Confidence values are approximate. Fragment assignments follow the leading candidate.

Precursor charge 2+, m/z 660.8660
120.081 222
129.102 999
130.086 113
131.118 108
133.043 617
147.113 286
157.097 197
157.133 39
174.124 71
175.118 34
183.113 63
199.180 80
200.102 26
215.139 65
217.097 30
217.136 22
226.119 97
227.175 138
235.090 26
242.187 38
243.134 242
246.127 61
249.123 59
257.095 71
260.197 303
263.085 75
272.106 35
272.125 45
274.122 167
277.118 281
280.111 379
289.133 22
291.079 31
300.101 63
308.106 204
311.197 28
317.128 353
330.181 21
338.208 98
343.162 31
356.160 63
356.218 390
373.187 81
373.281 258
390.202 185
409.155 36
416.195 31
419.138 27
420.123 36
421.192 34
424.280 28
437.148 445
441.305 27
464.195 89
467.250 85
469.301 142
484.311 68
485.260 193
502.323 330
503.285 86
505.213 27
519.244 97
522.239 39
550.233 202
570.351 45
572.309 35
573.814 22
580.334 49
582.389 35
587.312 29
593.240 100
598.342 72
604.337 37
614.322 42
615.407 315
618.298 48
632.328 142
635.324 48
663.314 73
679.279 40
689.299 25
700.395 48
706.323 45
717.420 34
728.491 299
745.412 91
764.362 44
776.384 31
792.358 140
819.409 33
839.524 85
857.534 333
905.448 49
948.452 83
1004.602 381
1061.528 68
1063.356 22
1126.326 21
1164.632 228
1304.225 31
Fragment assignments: immonium F 120.081 | a1 129.102 | y1-NH3 130.086 | immonium C(cam) 133.043 | y1 147.113 | b1 157.097 | int LL-CO 199.180 | int EL-CO 215.139 | int LL 227.175 | y2-H2O 242.187 | int EL 243.134 | int FE-CO 249.123 | y2 260.197 | int FE 277.118 | int C(+57.02)F-CO 280.111 | a2 289.133 | int C(+57.02)F 308.106 | b2 317.128 | int ELL-H2O 338.208 | int ELL 356.218 | y3 373.281 | int FEL 390.202 | int C(+57.02)FE-H2O 419.138 | int C(+57.02)FE 437.148 | b3 464.195 | int LLEL 469.301 | y4-H2O 484.311 | int ELLE 485.260 | y4 502.323 | int FELL 503.285 | int C(+57.02)FEL 550.233 | y9-H2O^2 573.814 | b4 593.240 | y5 615.407 | b5 706.323 | y6 728.491 | b6 819.409 | y7-H2O 839.524 | y7 857.534 | b7 948.452 | y8 1004.602 | b8 1061.528 | y9 1164.632
Possible sequences:
- (+43.01)-IC(+57.02)FELLELLK | 99%
Mods: carbamylation on the N-terminus and carbamidomethylation on C2
Monoisotopic mass: 1319.7159 Da
Explained intensity: 75%
Observed mass: 1319.717 Da
Stretches of unproven order: none

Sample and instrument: Origin (species): Homo sapiens. For digestion, trypsin was used. Fragmentation = HCD.